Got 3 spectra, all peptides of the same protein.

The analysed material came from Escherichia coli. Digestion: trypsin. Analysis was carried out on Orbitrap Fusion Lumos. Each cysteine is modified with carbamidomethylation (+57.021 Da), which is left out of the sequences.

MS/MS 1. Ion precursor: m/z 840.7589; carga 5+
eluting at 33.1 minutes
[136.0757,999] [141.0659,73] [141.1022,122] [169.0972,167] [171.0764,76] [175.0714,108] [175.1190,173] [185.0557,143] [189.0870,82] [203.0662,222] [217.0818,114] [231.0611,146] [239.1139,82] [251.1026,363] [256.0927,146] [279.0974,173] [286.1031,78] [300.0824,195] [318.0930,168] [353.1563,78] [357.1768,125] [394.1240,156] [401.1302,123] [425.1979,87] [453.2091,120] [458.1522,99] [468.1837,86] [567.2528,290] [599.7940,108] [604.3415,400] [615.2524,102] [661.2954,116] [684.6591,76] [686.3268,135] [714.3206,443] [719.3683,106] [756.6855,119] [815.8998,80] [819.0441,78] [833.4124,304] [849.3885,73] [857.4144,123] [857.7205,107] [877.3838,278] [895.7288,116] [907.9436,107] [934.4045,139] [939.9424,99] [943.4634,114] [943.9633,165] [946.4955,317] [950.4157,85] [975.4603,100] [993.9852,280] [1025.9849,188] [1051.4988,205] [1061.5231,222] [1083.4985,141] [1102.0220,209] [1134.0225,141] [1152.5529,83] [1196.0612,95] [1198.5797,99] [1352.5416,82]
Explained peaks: 136.08 Y immonium | 714.32 b6 | 604.34 y5 | 251.10 internal DY-CO | 946.50 y8 | 833.41 y7 | 567.25 b5 | 993.99 y17-CH4SO++ | 877.38 b7 | 203.07 internal DS | 1061.52 y9 | 1102.02 y19-CH4SO++ | 1051.50 y18-CH4SO++ | 300.08 internal DSD-H2O | 1025.98 y17++ | 175.12 y1 | 279.10 internal DY | 318.09 internal DSD | 943.96 y16-CH4SO++ isotope | 394.12 internal DYD | 231.06 internal DD | 185.06 internal DS-H2O | 1083.50 y18++ | 1134.02 y19++ | 934.40 b8 | 686.33 a6 | 453.21 b4 | 895.73 y23+++ | 217.08 internal DT | 943.46 y16-CH4SO++ | 175.07 internal DS-CO | 599.79 y10++ | 907.94 y15-CH4SO++ | 719.37 y6 | 975.46 y16++ | 1198.58 y10 | 939.94 y15++ | 468.18 internal DTHN | 189.09 internal ST | 1352.54 b12 | 239.11 internal TH | 815.90 y13++ | 819.04 y21+++ | 353.16 internal THN | 171.08 internal ST-H2O | 849.39 a7
Rank 1: VDTHNFYGTDSDYDDSTTDTATM(ox)RFEHDINDNTTIR, very high

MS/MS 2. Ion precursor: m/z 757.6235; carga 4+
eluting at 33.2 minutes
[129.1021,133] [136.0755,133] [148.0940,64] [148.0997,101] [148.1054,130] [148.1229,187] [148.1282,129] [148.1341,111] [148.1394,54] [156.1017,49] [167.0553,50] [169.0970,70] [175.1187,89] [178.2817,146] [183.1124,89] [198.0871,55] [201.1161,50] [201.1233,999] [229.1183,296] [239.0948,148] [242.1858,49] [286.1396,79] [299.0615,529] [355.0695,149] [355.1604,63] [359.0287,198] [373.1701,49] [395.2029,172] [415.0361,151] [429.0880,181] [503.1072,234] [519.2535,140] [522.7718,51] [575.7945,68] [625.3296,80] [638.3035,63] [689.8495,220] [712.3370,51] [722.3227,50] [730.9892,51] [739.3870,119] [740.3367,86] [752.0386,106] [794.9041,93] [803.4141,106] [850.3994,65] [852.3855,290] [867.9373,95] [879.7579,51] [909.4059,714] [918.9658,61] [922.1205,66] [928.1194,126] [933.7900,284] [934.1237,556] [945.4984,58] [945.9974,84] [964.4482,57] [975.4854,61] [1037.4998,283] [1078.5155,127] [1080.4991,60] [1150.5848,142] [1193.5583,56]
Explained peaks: 201.12 a2 | 909.41 y9 | 934.12 y26+++ isotope | 229.12 b2 | 852.39 y8 | 933.79 y26+++ | 1037.50 y10 | 689.85 y13++ | 395.20 y3 | 1150.58 y11 | 519.25 y10++ | 136.08 Y immonium | 1078.52 b10 | 739.39 y14++ | 803.41 y15++ | 867.94 y16++ | 794.90 y15-NH3++ | 175.12 y1 | 625.33 y12++ | 286.14 b3 | 575.79 y11++ | 638.30 b12-H2O++ | 355.16 b4-H2O | 975.49 y18++ | 242.19 internal IK | 373.17 b4
Rank 1: DIGSVSRDTFNTEQVEVIKGPSGTDYGR, very high

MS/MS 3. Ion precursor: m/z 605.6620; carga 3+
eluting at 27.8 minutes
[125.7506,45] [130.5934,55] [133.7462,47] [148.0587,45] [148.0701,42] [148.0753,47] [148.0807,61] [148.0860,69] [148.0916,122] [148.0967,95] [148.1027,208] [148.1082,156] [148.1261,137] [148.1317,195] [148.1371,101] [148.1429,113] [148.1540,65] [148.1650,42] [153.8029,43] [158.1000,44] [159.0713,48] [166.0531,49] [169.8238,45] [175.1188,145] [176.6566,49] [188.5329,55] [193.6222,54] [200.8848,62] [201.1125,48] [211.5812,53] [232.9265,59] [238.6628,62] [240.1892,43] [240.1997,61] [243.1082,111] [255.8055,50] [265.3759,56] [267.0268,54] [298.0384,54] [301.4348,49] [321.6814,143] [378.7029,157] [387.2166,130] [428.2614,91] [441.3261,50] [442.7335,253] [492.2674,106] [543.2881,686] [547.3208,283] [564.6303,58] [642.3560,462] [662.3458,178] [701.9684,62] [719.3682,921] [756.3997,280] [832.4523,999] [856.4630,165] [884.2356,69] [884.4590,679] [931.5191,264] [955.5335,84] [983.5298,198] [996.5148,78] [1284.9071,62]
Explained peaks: 832.45 y8 | 719.37 y7 | 543.29 b5 | 884.46 b8 | 642.36 b6 | 547.32 y5 | 756.40 b7 | 931.52 y9 | 442.73 b8++ | 983.53 b9 | 662.35 y6 | 856.46 a8 | 378.70 b7++ | 175.12 y1 | 321.68 b6++ | 243.11 internal NQ | 492.27 b9++ | 428.26 b4 | 955.53 a9
Rank 1: RGTLDVNQVIGDTTAVR, very high

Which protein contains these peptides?
Catecholate siderophore receptor Fiu (fiu, Q8X7W7).

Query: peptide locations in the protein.
DIGSVSRDTFNTEQVEVIKGPSGTDYGR (136-163), RGTLDVNQVIGDTTAVR (196-212), VDTHNFYGTDSDYDDSTTDTATMRFEHDINDNTTIR (290-325).

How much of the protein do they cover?
81 of 760 amino acid residues (11%).